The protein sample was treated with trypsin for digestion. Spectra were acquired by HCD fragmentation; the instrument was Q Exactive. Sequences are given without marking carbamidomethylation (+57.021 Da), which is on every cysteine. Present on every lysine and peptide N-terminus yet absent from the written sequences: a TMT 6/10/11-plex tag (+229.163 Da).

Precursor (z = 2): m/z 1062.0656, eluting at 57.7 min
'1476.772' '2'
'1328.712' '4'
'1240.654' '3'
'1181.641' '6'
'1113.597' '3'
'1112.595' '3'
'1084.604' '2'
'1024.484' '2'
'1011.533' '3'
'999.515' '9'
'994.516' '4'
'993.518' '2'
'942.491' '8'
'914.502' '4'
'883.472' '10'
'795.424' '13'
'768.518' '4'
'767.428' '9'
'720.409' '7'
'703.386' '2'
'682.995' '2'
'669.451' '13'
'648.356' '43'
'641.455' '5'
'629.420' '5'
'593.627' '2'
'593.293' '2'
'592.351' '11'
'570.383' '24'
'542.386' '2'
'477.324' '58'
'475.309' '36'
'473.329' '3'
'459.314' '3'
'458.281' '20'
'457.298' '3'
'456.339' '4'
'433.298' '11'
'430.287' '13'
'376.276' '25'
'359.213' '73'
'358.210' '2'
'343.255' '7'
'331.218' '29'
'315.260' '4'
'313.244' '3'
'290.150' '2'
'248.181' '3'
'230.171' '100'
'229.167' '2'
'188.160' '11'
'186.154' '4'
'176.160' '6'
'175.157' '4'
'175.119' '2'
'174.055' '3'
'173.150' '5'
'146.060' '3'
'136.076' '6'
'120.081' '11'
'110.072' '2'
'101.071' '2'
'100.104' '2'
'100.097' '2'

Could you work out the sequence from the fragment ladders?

The precursor sits at m/z 1062.0656 with charge 2+, so the neutral mass is 2122.117 Da.

Starting from water plus a proton (19.018), the y series reads from the C-terminus:
y1 376.276: +357.258 = K(+229.16)
y2 477.324: +101.048 = T
y3 592.351: +115.027 = D
y4 720.409: +128.058 = Q
y5 883.472: +163.063 = Y
y6 1011.533: +128.061 = Q
y8 1181.641: +170.108 = a mass that would fit A + V, or G + L/I
y9 1328.712: +147.071 = F
From the end of the y ladder to the whole peptide (MH+): 794.41 = a gap (residues unknown)

From a start of one proton (1.007), the b ions read from the N-terminal end:
b1 359.213: +358.206 = E with the terminal +229.16
b2 458.281: +99.068 = V
b3 648.356: +190.075 = W(+3.99)
b4 795.424: +147.068 = F
b5 942.491: +147.067 = F
b6 999.515: +57.024 = G
b7 1112.595: +113.080 = L/I
b8 1240.654: +128.059 = Q

Spectrum assigned to EVW(+3.99)FFGLQYQDTK (calc. 2122.114 Da). Note that the steps do not separate L from I.

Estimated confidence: good
Ions assigned: 101.071 (immonium Q), 120.081 (immonium F), 136.076 (immonium Y), 230.171 (whole tag), 290.150 (VW(+3.99) internal), 331.218 (a1), 359.213 (b1), 376.276 (y1), 430.287 (a2), 458.281 (b2), 459.314 (y2-H2O), 477.324 (y2), 592.351 (y3), 648.356 (b3), 703.386 (y4-NH3), 720.409 (y4), 767.428 (a4), 795.424 (b4), 883.472 (y5), 914.502 (a5), 942.491 (b5), 993.518 (y6-H2O), 999.515 (b6), 1011.533 (y6), 1084.604 (a7), 1112.595 (b7), 1113.597 (b7 M+1), 1181.641 (y8), 1240.654 (b8), 1328.712 (y9)